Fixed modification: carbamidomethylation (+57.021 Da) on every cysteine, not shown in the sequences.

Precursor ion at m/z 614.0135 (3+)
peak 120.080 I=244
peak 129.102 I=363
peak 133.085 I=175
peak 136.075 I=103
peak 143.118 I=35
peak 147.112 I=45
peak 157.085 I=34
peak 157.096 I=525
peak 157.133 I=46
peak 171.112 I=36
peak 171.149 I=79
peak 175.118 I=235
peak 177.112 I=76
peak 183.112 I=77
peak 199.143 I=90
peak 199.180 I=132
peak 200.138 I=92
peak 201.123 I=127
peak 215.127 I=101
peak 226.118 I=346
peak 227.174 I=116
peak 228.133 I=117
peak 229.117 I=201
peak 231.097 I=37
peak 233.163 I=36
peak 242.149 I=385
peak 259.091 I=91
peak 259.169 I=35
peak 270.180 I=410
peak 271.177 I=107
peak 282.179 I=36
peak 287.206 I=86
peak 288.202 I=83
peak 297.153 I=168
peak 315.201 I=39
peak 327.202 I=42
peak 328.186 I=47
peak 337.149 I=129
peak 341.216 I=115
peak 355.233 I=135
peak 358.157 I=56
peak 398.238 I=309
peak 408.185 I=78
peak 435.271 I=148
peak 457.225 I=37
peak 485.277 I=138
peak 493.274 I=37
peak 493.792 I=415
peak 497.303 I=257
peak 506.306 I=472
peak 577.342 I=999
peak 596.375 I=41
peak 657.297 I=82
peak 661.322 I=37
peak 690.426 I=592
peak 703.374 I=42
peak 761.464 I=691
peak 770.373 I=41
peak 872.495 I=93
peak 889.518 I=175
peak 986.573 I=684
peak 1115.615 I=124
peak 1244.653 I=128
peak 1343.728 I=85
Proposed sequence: [+43.0058]-LLQVVEEPQALAAFLR, 0.99
Mods: carbamylation on the N-terminus; Elemental formula: C84H138N22O24; Share of listed intensity explained: 84%; Source protein: Glutamate-rich WD repeat-containing protein 1 (GRWD1, Q9BQ67); Observed mass: 1839.019 Da; Order not shown by the fragments: none
Peaks accounted for:
577.342 y5+
761.464 y7+
986.573 y9+
690.426 y6+
157.096 b1+
506.306 y4+
493.792 y9++
270.180 b2+
242.149 internal LQ
129.102 a1+
226.118 internal PQ
398.238 b3+
497.303 b4+
120.080 Imm-F
175.118 y1+
229.117 internal VE
889.518 y8+
297.153 internal PQA
435.271 y3+
485.277 y9-NH3++
1244.653 y11+
201.123 internal VE-CO
1115.615 y10+
228.133 internal QV
341.216 internal LQV
271.177 y2-NH3+
872.495 y8-NH3+
200.138 internal QV-CO
259.091 internal EE
199.143 internal VV
1343.728 y12+
288.202 y2+
171.149 internal VV-CO
358.157 internal VEE
328.186 internal VVE
327.202 internal QVV
596.375 b5+
457.225 internal VVEE
231.097 internal EE-CO

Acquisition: The sample was sourced from Homo sapiens. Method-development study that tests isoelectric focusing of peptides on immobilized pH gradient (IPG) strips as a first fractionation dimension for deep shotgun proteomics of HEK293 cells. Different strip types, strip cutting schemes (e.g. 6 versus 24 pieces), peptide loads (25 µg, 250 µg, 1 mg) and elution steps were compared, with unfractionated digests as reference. The sample: run type: fraction series; strain: HEK293; material: cells; dose: 1 mg peptide; fraction: 01. Digestion protease: trypsin. Peptide fragmentation: HCD.